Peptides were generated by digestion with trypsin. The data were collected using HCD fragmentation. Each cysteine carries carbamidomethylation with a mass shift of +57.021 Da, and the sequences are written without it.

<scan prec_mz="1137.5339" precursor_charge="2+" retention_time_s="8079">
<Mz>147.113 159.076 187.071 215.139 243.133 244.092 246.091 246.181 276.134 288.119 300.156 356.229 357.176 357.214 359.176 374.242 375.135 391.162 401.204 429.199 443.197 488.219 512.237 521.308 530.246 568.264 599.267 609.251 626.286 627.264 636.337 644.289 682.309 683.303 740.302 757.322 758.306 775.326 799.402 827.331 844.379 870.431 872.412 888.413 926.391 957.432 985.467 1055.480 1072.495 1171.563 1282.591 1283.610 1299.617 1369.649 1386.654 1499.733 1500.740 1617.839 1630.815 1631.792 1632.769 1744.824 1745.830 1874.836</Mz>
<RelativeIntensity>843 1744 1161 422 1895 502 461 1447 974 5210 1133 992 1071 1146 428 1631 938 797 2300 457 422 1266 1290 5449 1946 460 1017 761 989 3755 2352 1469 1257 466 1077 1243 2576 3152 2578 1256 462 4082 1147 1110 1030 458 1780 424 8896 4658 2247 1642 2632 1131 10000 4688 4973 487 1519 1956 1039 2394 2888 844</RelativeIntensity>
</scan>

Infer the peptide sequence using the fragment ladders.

For the precursor at m/z 1137.5339 in charge state 2+, the neutral mass is 2273.053 Da.

y ions: C-terminus first, starting mass water plus a proton (19.018):
y1 147.113: +128.095 = K
y2 246.181: +99.068 = V
y3 374.242: +128.061 = Q
y4 521.308: +147.066 = F
y5 636.337: +115.029 = D
y6 799.402: +163.065 = Y
y7 870.431: +71.029 = A
y8 985.467: +115.036 = D
y9 1072.495: +87.028 = S
y10 1171.563: +99.068 = V
y11 1299.617: +128.054 = Q
y12 1386.654: +87.037 = S
y13 1499.733: +113.079 = L/I
y15 1744.824: +245.091 = a mass that would fit M + N
Mass difference, last y ion to MH+: 529.24 = an unread stretch

b ions, from the N-terminus, starting at a proton (1.007):
b2 159.076: +158.069 = a mass that would fit A + S, or G + T
b3 288.119: +129.043 = E
b4 401.204: +113.085 = L/I
b5 530.246: +129.042 = E
b6 644.289: +114.043 = N
b7 775.326: +131.037 = M
b8 888.413: +113.087 = L/I

Sequence with mass gaps: [158.069 Da]ELENMLSQVSDAYDFQVK. Mass does not tell L from I, so L stands for either.

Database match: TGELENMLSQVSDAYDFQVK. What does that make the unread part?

TG accounts for the 158.069 gap (calc. 158.069).
Calculated mass 2273.052 Da; observed 2273.053 Da.

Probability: 0.99
Peak identities:
147.11 y1
246.18 y2
374.24 y3
521.31 y4
636.34 y5
799.40 y6
870.43 y7
985.47 y8
1072.50 y9
1171.56 y10
1299.62 y11
1386.65 y12
1499.73 y13
1744.82 y15
159.08 b2
288.12 b3
401.20 b4
530.25 b5
644.29 b6
775.33 b7
888.41 b8
356.23 y3-H2O
357.21 y3-NH3
1282.59 y11-NH3
512.24 b5-H2O
627.26 b6-NH3
757.32 b7-H2O
758.31 b7-NH3
957.43 b9-H2O
187.07 int GE
215.14 int EL-CO
243.13 int EL
244.09 int EN
246.09 int NM
276.13 int FQ
300.16 int GEL
357.18 int LEN
359.18 int NML
375.14 int ENM
391.16 int DFQ
429.20 int GELE
488.22 int LENM
1500.74 y13 M+1
1745.83 y15 M+1